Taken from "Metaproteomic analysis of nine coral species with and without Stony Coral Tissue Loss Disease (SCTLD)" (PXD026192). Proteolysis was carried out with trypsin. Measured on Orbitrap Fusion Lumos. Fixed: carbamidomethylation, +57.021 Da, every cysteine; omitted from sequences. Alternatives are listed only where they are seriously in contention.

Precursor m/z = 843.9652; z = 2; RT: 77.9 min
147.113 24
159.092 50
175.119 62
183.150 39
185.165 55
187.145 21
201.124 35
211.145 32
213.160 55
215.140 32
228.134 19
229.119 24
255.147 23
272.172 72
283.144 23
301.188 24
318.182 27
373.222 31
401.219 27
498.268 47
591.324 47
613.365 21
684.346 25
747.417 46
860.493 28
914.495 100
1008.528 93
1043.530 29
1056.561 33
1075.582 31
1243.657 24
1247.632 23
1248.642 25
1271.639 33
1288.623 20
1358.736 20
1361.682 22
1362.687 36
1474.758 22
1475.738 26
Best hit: LVLNGDNTLGVAFTPR
Est. probability: 99%
Modified residues: none
Theoretical neutral mass: 1685.9101 Da
Mass error: +3.4 ppm
Bonds covered: 10 of 15
Measured neutral mass: 1685.916 Da
Stretches of unproven order: L1-V2, G5-D6, N7-T8, G10-V11, A12-F13
Matched peaks:
147.113 24 none
159.092 50 none
175.119 62 y1
183.150 39 none
185.165 55 a2
187.145 21 none
201.124 35 none
211.145 32 none
213.160 55 b2
215.140 32 none
228.134 19 internal-GVA
229.119 24 none
255.147 23 y2-17
272.172 72 y2
283.144 23 none
301.188 24 none
318.182 27 internal-VAF
373.222 31 y3
401.219 27 none
498.268 47 none
591.324 47 y5
613.365 21 none
684.346 25 none
747.417 46 y7
860.493 28 y8
914.495 100 none
1008.528 93 none
1043.530 29 none
1056.561 33 none
1075.582 31 y10
1243.657 24 none
1247.632 23 y12
1248.642 25 y12 isotope
1271.639 33 none
1288.623 20 none
1358.736 20 none
1361.682 22 y13
1362.687 36 y13 isotope
1474.758 22 y14
1475.738 26 none